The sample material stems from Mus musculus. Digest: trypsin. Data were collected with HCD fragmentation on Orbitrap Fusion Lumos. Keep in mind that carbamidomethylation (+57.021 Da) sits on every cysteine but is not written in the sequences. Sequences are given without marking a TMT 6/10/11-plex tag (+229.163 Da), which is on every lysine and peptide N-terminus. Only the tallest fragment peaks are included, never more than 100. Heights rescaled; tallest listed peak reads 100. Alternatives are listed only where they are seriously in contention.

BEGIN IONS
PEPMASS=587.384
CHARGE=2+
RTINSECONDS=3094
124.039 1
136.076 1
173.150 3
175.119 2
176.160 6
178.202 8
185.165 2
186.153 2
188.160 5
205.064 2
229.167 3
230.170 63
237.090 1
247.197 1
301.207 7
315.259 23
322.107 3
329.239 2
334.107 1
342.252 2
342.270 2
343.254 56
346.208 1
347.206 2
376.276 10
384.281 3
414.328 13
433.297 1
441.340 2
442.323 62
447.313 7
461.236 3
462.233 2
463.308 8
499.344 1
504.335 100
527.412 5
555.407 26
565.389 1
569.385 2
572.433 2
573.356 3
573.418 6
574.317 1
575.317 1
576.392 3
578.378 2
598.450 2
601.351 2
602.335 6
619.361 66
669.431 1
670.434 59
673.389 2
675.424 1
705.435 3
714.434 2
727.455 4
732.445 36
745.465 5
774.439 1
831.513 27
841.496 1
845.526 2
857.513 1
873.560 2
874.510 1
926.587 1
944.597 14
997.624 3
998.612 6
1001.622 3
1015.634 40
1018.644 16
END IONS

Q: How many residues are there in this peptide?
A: It contains 7 residues.

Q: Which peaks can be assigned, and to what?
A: tag ion at 230.170; b1 at 329.239; y1 at 376.276; a2 at 414.328; b2 at 442.323; y2 at 447.313; y3 at 504.335; a3 at 527.412; b3 at 555.407; p-H2O 2+ at 578.378; y4-H2O at 601.351; y4-NH3 at 602.335; y4 at 619.361; b4 at 670.434; y5-H2O at 714.434; b5 at 727.455; y5 at 732.445; y6 at 845.526

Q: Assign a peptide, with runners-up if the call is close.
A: VILDGAK
Match confidence: 99%

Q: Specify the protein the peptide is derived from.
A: Protein jagged-1 (Jag1, Q9QXX0), residues 869 to 875.

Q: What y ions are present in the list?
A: y1, y2, y3, y4, y5 and y6.

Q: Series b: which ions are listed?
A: b1, b2, b3, b4 and b5.